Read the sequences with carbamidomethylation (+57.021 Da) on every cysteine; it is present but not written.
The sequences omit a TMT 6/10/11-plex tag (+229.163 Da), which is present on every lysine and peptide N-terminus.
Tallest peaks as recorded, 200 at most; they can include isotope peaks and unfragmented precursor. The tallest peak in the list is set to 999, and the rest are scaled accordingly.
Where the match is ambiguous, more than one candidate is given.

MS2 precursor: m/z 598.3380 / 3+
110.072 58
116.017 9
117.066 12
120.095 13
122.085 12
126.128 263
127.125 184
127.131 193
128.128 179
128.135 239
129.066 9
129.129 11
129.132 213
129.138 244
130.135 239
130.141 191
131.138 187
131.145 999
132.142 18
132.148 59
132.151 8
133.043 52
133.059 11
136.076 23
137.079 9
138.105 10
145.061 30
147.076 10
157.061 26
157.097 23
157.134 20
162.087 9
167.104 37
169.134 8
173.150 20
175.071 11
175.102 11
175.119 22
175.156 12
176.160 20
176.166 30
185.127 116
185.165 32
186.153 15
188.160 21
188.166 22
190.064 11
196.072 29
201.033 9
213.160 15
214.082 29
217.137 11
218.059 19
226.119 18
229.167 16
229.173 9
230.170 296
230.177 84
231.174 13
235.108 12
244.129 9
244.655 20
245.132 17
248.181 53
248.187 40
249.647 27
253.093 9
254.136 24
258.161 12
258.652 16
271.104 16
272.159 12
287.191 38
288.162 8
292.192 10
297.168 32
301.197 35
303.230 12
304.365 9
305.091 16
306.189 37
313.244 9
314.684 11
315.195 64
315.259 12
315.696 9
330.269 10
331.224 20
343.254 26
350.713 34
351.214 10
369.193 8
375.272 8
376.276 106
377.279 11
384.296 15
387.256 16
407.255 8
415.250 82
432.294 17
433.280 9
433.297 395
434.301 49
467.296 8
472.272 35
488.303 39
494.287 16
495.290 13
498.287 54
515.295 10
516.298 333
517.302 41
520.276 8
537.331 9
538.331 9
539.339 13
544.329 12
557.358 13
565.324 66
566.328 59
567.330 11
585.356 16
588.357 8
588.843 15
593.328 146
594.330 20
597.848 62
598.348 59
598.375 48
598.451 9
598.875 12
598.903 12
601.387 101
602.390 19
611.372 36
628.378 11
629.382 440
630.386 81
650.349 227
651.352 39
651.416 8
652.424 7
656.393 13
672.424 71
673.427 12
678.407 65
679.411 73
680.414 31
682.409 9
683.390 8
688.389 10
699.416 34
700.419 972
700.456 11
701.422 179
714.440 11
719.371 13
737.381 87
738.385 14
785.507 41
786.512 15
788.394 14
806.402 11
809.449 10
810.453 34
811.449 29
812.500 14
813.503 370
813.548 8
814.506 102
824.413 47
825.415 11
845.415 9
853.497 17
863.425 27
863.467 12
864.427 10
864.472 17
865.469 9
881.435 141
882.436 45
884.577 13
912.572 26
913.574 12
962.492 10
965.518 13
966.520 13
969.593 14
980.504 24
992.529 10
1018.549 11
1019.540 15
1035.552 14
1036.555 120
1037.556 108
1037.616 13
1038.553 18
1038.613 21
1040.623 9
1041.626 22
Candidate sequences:
  GQTLALVGSSGCGK, almost certain
PTMs: only the fixed ones
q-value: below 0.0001
Residues the ladder does not order: none
Marked peaks: y1 +K at 376.276, y2 +G at 433.297, y3 +C at 593.328, y3^2 at 297.168, y4 +G at 650.349, y5 +S at 737.381, y5^2 at 369.193, y6 +S at 824.413, y7 +G at 881.435, y8 +V at 980.504, b1 +G at 287.191, b2 +Q at 415.250, b3 +T at 516.298, b4 +L at 629.382, b5 +A at 700.419, b6 +L at 813.503, b7 +V at 912.572, b8 +G at 969.593, y5-H2O at 719.371, y6-H2O at 806.402, y7-H2O at 863.425, y8-H2O at 962.492, b3-H2O at 498.287, b4-H2O at 611.372, b5-H2O at 682.409, b5-NH3 at 683.390, b9-H2O at 1038.613, a2 at 387.256, a3 at 488.303, a4 at 601.387, a5 at 672.424, a6 at 785.507, a7 at 884.577, internal GS-CO at 117.066, internal GS at 145.061, internal SS-CO at 147.076, internal SS-H2O at 157.061, internal VG at 157.097, internal LA-CO at 157.134, internal SS at 175.071, internal LA at 185.127, internal LV-CO at 185.165, internal GC-CO at 190.064, internal LV at 213.160, internal GC at 218.059, internal VGS-H2O at 226.119, internal VGS at 244.129, internal SGC at 305.091, immonium C(cam) at 133.043, whole tag at 230.170, reporter at 126.128, reporter at 127.125, reporter at 127.131, reporter at 128.128, reporter at 128.135, reporter at 129.129, reporter at 129.132, reporter at 129.138, reporter at 130.135, reporter at 130.141, reporter at 131.138, reporter at 131.145, reporter isotope at 132.142, reporter isotope at 132.148, whole tag isotope at 231.174, y1 isotope at 377.279, y2 isotope at 434.301, b3 isotope at 517.302, y3 isotope at 594.330, a4 isotope at 602.390, b4 isotope at 630.386, y4 isotope at 651.352, a5 isotope at 673.427, b5 isotope at 701.422, y5 isotope at 738.385, a6 isotope at 786.512, b6 isotope at 814.506, y6 isotope at 825.415, y7-H2O isotope at 864.427, y7 isotope at 882.436, b7 isotope at 913.574

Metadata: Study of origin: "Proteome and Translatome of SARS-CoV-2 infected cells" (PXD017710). Derived from Homo sapiens. Conditions of this sample: run type: fraction series; material: cells; fraction: 6. Protein digestion was performed with trypsin. Fragmentation: HCD; instrument: Q Exactive HF.